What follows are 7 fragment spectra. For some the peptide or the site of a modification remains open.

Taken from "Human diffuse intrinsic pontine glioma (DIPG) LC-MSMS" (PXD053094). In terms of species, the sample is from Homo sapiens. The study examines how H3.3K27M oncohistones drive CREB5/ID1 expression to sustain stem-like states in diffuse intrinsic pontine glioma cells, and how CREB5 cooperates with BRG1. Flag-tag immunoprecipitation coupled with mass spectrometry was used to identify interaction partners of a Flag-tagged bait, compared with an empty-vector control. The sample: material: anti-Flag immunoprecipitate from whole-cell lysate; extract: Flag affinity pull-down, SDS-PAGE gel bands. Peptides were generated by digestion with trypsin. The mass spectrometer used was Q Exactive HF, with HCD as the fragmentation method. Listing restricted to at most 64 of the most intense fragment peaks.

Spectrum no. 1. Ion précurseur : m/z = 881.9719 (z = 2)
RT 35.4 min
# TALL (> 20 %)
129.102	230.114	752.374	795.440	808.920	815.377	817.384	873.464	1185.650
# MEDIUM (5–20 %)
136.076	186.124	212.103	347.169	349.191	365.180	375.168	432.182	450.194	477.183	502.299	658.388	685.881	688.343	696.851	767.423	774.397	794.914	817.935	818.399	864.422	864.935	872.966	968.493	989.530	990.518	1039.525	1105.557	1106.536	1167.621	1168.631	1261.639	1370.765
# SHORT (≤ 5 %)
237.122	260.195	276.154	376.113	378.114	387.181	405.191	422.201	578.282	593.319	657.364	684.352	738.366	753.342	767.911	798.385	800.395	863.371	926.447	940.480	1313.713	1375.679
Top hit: GATYGKPVH[Carbamidomethyl]HGVNQLK - 0.90
Calculated mass: 1761.9275 Da; Residues the ladder does not order: G1-A2, P7-V8, G11-V12
What each peak is:
* 260.195 = y2
* 502.299 = y4
* 658.388 = y6
* 795.440 = y7
* 989.530 = y8
* 1185.650 = y10
* 593.319 = y10++
* 657.364 = y11++
* 1370.765 = y12
* 685.881 = y12++
* 767.423 = y13++
* 817.935 = y14++
* 230.114 = b3
* 450.194 = b5
* 578.282 = b6
* 968.493 = b9
* 1105.557 = b10
* 1261.639 = b12
* 1375.679 = b13
* 688.343 = b13++
* 752.374 = b14++
* 808.920 = b15++
* 129.102 = y1-H2O
* 1168.631 = y10-NH3
* 212.103 = b3-H2O
* 375.168 = b4-H2O
* 432.182 = b5-H2O
* 800.395 = b15-NH3++
* 422.201 = a5
* 872.966 = parent-H2O++
* 873.464 = parent-NH3++
* 186.124 = internal-GK
* 684.352 = internal-PVH[Carbamidomethyl]HGV
* 136.076 = imm. Y

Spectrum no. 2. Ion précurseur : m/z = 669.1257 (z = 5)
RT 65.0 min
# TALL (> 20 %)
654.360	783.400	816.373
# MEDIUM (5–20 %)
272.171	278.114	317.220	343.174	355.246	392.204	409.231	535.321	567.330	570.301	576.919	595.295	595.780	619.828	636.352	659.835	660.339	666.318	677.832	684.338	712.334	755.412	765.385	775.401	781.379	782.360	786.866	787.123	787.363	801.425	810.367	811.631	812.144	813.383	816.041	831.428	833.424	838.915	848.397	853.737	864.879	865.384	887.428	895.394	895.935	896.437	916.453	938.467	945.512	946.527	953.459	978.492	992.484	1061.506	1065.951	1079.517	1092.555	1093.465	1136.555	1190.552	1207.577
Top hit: no peptide assigned

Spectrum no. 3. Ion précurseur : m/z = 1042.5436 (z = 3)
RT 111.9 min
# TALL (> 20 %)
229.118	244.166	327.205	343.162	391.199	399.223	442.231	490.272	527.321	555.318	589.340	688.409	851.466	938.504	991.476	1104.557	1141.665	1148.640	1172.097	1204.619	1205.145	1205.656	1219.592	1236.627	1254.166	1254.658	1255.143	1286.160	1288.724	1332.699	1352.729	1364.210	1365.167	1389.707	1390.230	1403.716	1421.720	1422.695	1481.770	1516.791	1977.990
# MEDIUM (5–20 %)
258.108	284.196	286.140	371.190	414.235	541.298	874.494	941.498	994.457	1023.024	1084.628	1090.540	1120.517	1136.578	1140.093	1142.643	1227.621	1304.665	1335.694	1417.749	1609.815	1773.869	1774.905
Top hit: no reliable match

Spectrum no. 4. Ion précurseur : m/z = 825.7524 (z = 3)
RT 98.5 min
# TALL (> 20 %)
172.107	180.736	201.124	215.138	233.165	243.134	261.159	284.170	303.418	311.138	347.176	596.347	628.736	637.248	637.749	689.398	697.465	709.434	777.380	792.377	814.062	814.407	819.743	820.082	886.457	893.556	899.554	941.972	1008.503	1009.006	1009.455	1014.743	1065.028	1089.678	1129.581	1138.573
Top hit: QAFLDELESSDLPVALLLAQHK plus a calcium ion in place of two protons (+37.947 Da), site not determined - 0.40
What each peak is:
* 284.170 = y2
* 596.347 = y5
* 709.434 = y6
* 893.556 = y8
* 1089.678 = y10
* 886.457 = y16++
* 1008.503 = y18++
* 1065.028 = y19++
* 1138.573 = y20++
* 347.176 = b3
* 941.972 = y17-H2O++
* 1129.581 = y20-H2O++
* 172.107 = a2
* 819.743 = parent-H2O+++
* 820.082 = parent-NH3+++
* 215.138 = internal-EL-CO
* 233.165 = internal-FL-CO
* 243.134 = internal-EL
* 261.159 = internal-FL
* 1009.006 = y18++ isotope

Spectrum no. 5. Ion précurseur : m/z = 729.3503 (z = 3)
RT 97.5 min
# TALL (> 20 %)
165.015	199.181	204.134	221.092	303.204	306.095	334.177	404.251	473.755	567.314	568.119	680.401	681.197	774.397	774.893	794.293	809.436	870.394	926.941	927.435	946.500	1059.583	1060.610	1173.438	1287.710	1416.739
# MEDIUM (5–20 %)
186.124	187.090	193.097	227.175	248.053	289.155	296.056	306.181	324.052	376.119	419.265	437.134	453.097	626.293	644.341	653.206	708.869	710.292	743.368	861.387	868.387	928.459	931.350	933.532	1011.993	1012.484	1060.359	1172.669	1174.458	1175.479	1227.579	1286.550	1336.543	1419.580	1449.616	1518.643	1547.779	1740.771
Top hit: YGIIC[Carbamidomethyl]M[Dioxidation]EDLIHEIYTVGK - 0.80
What each peak is:
* 204.134 = y2
* 303.204 = y3
* 404.251 = y4
* 567.314 = y5
* 680.401 = y6
* 809.436 = y7
* 946.500 = y8
* 473.755 = y8++
* 1059.583 = y9
* 1172.669 = y10
* 1287.710 = y11
* 644.341 = y11++
* 1416.739 = y12
* 708.869 = y12++
* 870.394 = y14++
* 926.941 = y15++
* 1011.993 = y17++
* 221.092 = b2
* 334.177 = b3
* 186.124 = y2-H2O
* 861.387 = y14-H2O++
* 193.097 = a2
* 306.181 = a3
* 199.181 = internal-II-CO
* 227.175 = internal-II
* 927.435 = y15++ isotope

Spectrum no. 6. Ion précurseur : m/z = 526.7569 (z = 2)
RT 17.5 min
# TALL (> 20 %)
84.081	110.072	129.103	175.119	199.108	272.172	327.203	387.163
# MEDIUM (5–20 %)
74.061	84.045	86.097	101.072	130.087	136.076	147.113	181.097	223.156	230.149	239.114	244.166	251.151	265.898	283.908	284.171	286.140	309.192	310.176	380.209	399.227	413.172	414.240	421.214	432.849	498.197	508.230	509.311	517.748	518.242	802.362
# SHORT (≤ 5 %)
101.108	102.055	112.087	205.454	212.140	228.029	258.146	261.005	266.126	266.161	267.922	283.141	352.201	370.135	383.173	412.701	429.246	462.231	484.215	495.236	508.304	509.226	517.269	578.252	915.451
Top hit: HLTHC[Propionamide]QSR - 0.35 / HLESFYEK - 0.10
Another sequence also explains some of the peaks.
What each peak is under the best match:
* 175.119 = y1
* 802.362 = y6
* 915.451 = y7
* 251.151 = b2
* 352.201 = b3
* 223.156 = a2
* 517.748 = parent-H2O++
* 518.242 = parent-NH3++
* 74.061 = imm. T
* 84.045 = imm. Q-NH3
* 86.097 = imm. L/I
* 101.072 = imm. Q
* 110.072 = imm. H
* 112.087 = imm. R-NH3

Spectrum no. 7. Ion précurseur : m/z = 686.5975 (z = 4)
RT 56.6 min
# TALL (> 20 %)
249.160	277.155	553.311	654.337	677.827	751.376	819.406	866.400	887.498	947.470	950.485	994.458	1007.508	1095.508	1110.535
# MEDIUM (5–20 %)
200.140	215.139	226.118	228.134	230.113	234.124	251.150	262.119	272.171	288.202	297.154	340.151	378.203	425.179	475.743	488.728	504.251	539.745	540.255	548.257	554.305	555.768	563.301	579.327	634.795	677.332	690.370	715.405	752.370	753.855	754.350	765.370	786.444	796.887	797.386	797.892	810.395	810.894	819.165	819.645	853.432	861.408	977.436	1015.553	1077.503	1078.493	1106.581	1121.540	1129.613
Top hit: QVEVTVHK[Methyl]GDEC[Carbamidomethyl]QLVGPAQPSHWK - 0.10 / QVEVTVHKGD[Methyl]EC[Carbamidomethyl]QLVGPAQPSHWK - 0.10 / QVEVTVHKGDE[Methyl]C[Carbamidomethyl]QLVGPAQPSHWK - 0.10
These differ only in where the modification sits.
What each peak is under the best match:
* 654.337 = y5
* 853.432 = y7
* 950.485 = y8
* 475.743 = y8++
* 1007.508 = y9
* 504.251 = y9++
* 1106.581 = y10
* 228.134 = b2
* 819.406 = b14++
* 540.255 = y4-NH3
* 765.370 = y6-NH3
* 340.151 = b3-NH3
* 753.855 = b13-H2O++
* 754.350 = b13-NH3++
* 810.395 = b14-H2O++
* 810.894 = b14-NH3++
* 200.140 = a2
* 226.118 = internal-GPA
* 297.154 = internal-PAQ